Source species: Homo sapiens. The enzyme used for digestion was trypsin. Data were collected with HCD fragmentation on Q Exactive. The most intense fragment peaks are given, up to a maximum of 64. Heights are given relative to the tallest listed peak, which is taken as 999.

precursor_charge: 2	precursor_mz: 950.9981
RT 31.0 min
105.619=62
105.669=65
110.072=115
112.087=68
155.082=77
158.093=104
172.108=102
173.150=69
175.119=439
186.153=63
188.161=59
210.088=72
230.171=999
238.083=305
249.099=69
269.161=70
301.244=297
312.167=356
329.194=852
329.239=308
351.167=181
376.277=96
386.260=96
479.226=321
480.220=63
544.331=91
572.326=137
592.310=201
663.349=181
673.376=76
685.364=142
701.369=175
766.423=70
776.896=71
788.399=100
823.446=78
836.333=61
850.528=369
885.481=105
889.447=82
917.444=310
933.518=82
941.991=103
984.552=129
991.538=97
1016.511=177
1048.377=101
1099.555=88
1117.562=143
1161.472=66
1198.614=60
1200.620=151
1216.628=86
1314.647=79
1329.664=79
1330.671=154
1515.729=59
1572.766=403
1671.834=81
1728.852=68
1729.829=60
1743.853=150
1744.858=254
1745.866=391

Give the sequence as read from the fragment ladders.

Neutral precursor mass: 1899.982 Da, from m/z 950.9981 at charge 2+.

Start at 19.018 (water plus a proton) and follow the y series from the C-terminus:
y1 175.119: +156.101 = R
y3 329.194: +154.075 = maybe G + P; order not shown
y 685.364: +356.170 = an unresolved gap
y 885.481: +200.117 = maybe L/I + S, or T + V; order not shown
y 984.552: +99.071 = V
y 1200.620: +216.068 = maybe D + T, or E + S; order not shown
y 1329.664: +129.044 = E
y 1515.729: +186.065 = maybe W, or A + D, or E + G; order not shown
From: last y ion; to: whole peptide (MH+); difference: 385.26 = maybe R, or G + V, after taking off the terminal +229.16; order not shown

With a proton (1.007) as the starting point, the b ladder from the N-terminus reads:
b1 329.239: +328.232 = V with the terminal +229.16
b2 386.260: +57.021 = G
b 572.326: +186.066 = maybe W, or A + D, or E + G; order not shown
b 701.369: +129.043 = E
b 788.399: +87.030 = S
b 917.444: +129.045 = E
b 1016.511: +99.067 = V
b 1117.562: +101.051 = T
b 1216.628: +99.066 = V
b 1330.671: +114.043 = possibly N, or G + G

Across the two ladders, b 1330.671 to the complement of y 329.194: 242.13 = maybe E + L/I; order not shown

Partial sequence: [TMT6plex]-VG[186.066 Da]ESEVTV[114.043 Da][242.13 Da][154.075 Da]R.

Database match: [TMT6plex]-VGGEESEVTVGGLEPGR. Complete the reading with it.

GE accounts for the 186.066 gap (calc. 186.064).
GG accounts for the 114.043 gap (calc. 114.043).
LE accounts for the 242.13 gap (calc. 242.127).
PG accounts for the 154.075 gap (calc. 154.074).
The peptide's calculated mass is 1899.974 Da.

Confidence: near certain, 99%
Peaks accounted for:
112.087 imm R-NH3
155.082 PG internal
158.093 y1-NH3
175.119 y1
230.171 cleaved tag
301.244 a1
312.167 y3-NH3
329.194 y3
329.239 b1
386.260 b2
544.331 a4
572.326 b4
673.376 a5
685.364 y7
701.369 b5
766.423 y8-H2O
788.399 b6
885.481 y9
889.447 a7
917.444 b7
941.991 parent-H2O++
984.552 y10
1016.511 b8
1099.555 b9-H2O
1117.562 b9
1198.614 b10-H2O
1200.620 y12
1216.628 b10
1329.664 y13
1330.671 b12
1515.729 y15